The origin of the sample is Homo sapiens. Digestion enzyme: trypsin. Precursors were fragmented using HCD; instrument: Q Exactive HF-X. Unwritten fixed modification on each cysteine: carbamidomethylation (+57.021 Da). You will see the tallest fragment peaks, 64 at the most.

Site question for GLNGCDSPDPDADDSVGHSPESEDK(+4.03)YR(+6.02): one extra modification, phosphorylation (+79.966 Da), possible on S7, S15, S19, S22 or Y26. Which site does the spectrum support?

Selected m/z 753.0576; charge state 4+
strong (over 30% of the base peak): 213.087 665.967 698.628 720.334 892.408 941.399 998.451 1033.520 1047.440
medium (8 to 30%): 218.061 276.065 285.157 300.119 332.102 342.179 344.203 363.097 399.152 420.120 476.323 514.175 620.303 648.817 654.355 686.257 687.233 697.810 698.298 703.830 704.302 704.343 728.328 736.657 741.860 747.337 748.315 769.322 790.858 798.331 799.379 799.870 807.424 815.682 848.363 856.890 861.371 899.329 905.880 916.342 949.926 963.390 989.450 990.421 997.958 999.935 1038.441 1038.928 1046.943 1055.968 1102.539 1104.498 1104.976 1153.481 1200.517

A modification at S19 accounts for y6 at 807.424 and y8 at 1033.520, whereas one at S22 does not. Looking at y11^2 at 697.810, y12^2 at 747.337 and y9 at 1200.517, the match is with S19, not with S15. Fits S19, not Y26: y3 at 476.323, y6 at 807.424 and y8 at 1033.520. The site of modification is S19; the peptide is GLNGCDSPDPDADDSVGHS(+79.97)PESEDK(+4.03)YR(+6.02).

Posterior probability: 0.99
Interpreted peaks:
mz,ion
344.203,y2
476.323,y3
807.424,y6
1033.520,y8
1200.517,y9
697.810,y11^2
747.337,y12^2
790.858,y13^2
848.363,y14^2
905.880,y15^2
941.399,y16^2
1047.440,y18^2
698.628,y18^3
1153.481,y20^2
769.322,y20^3
798.331,y21^3
285.157,b3
342.179,b4
916.342,b9
1102.539,y9-H3PO4
620.303,y10-H3PO4^2
648.817,y11-H3PO4^2
741.860,y13-H3PO4^2
799.379,y14-H3PO4^2
856.890,y15-H3PO4^2
892.408,y16-H3PO4^2
949.926,y17-H3PO4^2
998.451,y18-H3PO4^2
1038.441,y18-H2O^2
1038.928,y18-NH3^2
1055.968,y19-H3PO4^2
1104.498,y20-H3PO4^2
686.257,b7-H2O
899.329,b9-NH3
213.087,internal PD
218.061,internal GC
276.065,internal CD
300.119,internal DSP
332.102,internal NGC
363.097,internal CDS
399.152,internal DPDA
420.120,internal GCDS
514.175,internal PDADD